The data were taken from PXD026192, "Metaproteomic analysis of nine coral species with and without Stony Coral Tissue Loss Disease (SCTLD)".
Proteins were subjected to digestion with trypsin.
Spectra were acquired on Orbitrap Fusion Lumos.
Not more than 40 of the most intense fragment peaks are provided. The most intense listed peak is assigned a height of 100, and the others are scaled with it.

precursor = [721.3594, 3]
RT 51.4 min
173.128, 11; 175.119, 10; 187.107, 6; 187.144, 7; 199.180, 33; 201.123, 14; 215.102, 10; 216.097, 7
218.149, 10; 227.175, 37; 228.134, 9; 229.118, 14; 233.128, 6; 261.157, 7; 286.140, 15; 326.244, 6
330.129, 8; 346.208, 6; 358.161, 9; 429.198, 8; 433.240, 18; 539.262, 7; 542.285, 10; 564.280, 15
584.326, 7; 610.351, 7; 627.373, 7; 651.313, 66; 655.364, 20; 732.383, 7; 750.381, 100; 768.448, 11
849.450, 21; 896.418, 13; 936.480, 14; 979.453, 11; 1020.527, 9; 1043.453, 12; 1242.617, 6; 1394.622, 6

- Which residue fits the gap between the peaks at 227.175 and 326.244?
  Peak-to-peak difference 99.069; matches valine (V), residue mass 99.068.

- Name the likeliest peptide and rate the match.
  LLVEEAINDDNSVVSMSQAK, 99%

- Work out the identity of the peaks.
  SV internal at 187.107, a2+ at 199.180, y2-NH3+ at 201.123, SQ internal at 216.097, y2+ at 218.149, b2+ at 227.175, IN internal at 228.134, VE internal at 229.118, b3+ at 326.244, EEA internal at 330.129, y3+ at 346.208, VEE internal at 358.161, VEEA internal at 429.198, y4+ at 433.240, y5+ at 564.280, b5+ at 584.326, a6+ at 627.373, y6+ at 651.313, b6+ at 655.364, y7+ at 750.381, b7+ at 768.448, y8+ at 849.450, y9+ at 936.480, y13+ at 1394.622